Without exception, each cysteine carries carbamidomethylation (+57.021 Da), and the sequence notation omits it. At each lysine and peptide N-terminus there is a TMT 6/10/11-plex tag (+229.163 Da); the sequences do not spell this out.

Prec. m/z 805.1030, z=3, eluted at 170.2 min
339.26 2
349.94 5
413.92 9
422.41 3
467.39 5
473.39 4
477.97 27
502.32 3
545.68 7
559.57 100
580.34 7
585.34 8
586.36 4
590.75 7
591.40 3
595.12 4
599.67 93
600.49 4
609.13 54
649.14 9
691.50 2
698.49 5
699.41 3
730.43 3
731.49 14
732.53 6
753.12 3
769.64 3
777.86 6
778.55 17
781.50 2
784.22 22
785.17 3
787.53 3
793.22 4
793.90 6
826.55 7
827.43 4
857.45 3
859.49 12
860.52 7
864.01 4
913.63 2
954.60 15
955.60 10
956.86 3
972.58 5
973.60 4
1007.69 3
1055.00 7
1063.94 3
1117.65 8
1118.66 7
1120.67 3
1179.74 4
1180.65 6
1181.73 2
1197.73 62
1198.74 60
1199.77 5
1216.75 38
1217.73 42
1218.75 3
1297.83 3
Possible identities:
* EPELQQYVPQLQNN(deam)TILR | 60%
* EPELQQYVPQLQN(deam)NTILR | 35%
The fragments leave the site open.
Protein's organism: Homo sapiens; Neutral mass: 2412.287 Da
Peak assignments under the best match:
339.26 2 ?
349.94 5 ?
413.92 9 b_5++
422.41 3 ?
467.39 5 ?
473.39 4 ?
477.97 27 b_6++ or y_8-H2O++
502.32 3 y_4
545.68 7 ?
559.57 100 b_7++
580.34 7 ?
585.34 8 b_3
586.36 4 b_3 isotope
590.75 7 ?
591.40 3 ?
595.12 4 ?
599.67 93 y_10++
600.49 4 ?
609.13 54 b_8++
649.14 9 y_11++
691.50 2 ?
698.49 5 b_4
699.41 3 b_4 isotope
730.43 3 y_12++
731.49 14 y_6
732.53 6 y_6 isotope
753.12 3 ?
769.64 3 ?
777.86 6 ?
778.55 17 ?
781.50 2 ?
784.22 22 ?
785.17 3 ?
787.53 3 ?
793.22 4 ?
793.90 6 ?
826.55 7 b_5
827.43 4 b_5 isotope
857.45 3 ?
859.49 12 y_7
860.52 7 y_7 isotope
864.01 4 ?
913.63 2 ?
954.60 15 b_6
955.60 10 ?
956.86 3 ?
972.58 5 y_8
973.60 4 ?
1007.69 3 ?
1055.00 7 ?
1063.94 3 ?
1117.65 8 b_7
1118.66 7 b_7 isotope
1120.67 3 ?
1179.74 4 y_10-H2O
1180.65 6 ?
1181.73 2 ?
1197.73 62 y_10
1198.74 60 ?
1199.77 5 ?
1216.75 38 b_8
1217.73 42 ?
1218.75 3 ?
1297.83 3 ?

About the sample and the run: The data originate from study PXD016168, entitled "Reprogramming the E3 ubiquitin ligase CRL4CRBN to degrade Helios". The sample originates from Homo sapiens. Experimental condition: run type: fraction series; strain: Jurkat; material: cells; health: T-cell acute lymphoblastic leukemia cell line; time: 4 hours; tmt channels: vehicle (DMSO) x3, ALV1 1 µM, ALV2 1 µM; fraction: 16. The protease used was trypsin. Instrument = Orbitrap Fusion Lumos; fragmentation = CID. Fragment masses are of low resolution, good to about 0.5 m/z.